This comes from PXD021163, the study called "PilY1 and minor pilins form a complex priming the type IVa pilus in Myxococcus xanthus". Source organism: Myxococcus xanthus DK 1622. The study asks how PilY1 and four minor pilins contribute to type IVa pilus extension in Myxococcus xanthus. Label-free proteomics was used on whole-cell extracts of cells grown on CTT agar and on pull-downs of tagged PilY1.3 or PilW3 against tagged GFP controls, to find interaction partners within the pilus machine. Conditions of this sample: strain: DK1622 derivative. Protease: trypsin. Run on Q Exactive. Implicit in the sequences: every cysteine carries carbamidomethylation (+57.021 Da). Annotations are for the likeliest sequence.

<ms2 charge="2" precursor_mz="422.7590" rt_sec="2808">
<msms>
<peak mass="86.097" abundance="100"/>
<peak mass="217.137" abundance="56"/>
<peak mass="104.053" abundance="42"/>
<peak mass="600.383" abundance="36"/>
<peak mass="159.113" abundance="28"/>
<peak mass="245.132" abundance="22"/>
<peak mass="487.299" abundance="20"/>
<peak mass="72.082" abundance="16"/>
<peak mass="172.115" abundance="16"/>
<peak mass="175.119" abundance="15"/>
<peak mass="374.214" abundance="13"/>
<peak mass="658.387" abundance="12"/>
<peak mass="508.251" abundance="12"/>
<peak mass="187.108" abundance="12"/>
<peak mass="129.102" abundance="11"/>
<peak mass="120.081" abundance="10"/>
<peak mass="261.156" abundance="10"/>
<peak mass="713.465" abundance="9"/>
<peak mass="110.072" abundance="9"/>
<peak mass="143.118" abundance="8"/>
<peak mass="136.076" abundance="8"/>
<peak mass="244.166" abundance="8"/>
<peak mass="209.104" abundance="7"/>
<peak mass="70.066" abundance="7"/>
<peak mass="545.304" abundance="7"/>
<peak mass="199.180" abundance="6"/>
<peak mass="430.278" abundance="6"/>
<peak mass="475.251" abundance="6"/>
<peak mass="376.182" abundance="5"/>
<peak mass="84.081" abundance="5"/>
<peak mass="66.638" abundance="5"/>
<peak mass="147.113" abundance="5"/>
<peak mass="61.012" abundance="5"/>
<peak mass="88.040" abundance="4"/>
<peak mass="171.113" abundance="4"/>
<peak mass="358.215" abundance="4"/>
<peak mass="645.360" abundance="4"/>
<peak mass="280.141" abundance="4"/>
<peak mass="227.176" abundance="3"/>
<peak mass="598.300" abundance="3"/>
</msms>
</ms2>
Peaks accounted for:
175.119: y1
374.214: y3
487.299: y4
600.383: y5
713.465: y6
245.132: b2
358.215: b3
217.137: a2
199.180: internal-LL-CO
227.176: internal-LL
86.097: imm L/I
104.053: imm M
Interpretation: MLLLAQR [firm]
PTMs: none
Formula: C37H69N11O9S
Precursor error: +4.0 ppm
Share of listed intensity explained: 58%
Bond coverage: 5 of 6
Protein's organism: Myxococcus xanthus
Neutral mass: 843.503 Da
Order not fixed by the main ion series: A5-Q6
Probable second peptide in the scan: HAALDIGLVDNK (3+), giving y1 147.113, b2 209.104, y2 261.156, b3 280.141, y3 376.182, y4 475.251, b5 508.251, y6 645.360